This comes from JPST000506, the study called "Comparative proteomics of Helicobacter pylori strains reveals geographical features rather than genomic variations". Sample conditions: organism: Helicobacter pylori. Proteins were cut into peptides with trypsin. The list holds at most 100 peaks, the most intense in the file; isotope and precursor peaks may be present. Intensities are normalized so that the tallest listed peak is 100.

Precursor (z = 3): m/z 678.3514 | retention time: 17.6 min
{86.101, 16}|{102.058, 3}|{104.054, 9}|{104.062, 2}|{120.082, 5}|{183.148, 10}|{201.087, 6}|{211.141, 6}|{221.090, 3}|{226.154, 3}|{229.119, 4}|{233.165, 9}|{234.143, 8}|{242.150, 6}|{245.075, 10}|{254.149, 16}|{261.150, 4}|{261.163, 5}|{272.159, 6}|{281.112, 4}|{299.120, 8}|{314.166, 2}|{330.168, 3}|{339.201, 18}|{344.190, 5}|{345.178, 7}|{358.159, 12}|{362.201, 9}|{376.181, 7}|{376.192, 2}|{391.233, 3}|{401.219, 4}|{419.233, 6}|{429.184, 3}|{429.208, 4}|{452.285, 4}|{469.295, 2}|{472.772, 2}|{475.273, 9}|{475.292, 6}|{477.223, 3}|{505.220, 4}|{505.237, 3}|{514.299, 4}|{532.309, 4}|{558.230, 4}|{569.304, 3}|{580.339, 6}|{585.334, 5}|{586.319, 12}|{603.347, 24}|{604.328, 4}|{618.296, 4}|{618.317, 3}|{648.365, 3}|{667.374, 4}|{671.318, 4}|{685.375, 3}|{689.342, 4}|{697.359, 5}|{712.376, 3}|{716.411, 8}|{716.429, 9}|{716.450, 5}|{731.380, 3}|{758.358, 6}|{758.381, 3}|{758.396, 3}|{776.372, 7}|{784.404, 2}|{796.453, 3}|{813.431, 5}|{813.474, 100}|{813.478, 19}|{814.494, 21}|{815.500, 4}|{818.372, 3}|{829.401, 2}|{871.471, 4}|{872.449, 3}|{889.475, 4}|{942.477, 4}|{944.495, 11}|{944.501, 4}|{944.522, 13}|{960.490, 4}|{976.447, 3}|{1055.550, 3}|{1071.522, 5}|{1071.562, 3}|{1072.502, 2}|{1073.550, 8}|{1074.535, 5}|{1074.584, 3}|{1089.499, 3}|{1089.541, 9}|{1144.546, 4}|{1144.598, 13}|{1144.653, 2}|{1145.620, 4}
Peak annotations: 603.347 = y5+, 813.478 = y7+, 339.201 = int(PLQ), 254.149 = b3-H2O+, 944.522 = y8+, 1144.598 = y10+, 358.159 = int(LDE), 586.319 = y5-NH3+, 716.429 = y6+, 1089.541 = b10+, 104.054 = imm M, 362.201 = y3+, 1073.550 = y9+, 234.143 = y2+, 345.178 = y3-NH3+, 776.372 = b7+, 475.292 = y4+, 419.233 = b4+, 580.339 = int(PLQLQ), 272.159 = b3+, 344.190 = y3-H2O+, 120.082 = imm F, 1071.522 = b10-H2O+, 585.334 = y5-H2O+, 452.285 = int(PLQL), 942.477 = b9-H2O+, 514.299 = b5-H2O+, 667.374 = int(PLQLQS), 960.490 = b9+, 532.309 = b5+, 871.471 = b8-H2O+, 401.219 = b4-H2O+, 889.475 = b8+, 872.449 = y15-H2O++, 1055.550 = y9-H2O+, 391.233 = a4+, 796.453 = y7-NH3+, 758.381 = b7-H2O+, 472.772 = y8++
Likeliest peptide: GTIFLDEIAEMPLQLQSK (weak); GTIFLDEIAEMPIQLQSK (weak)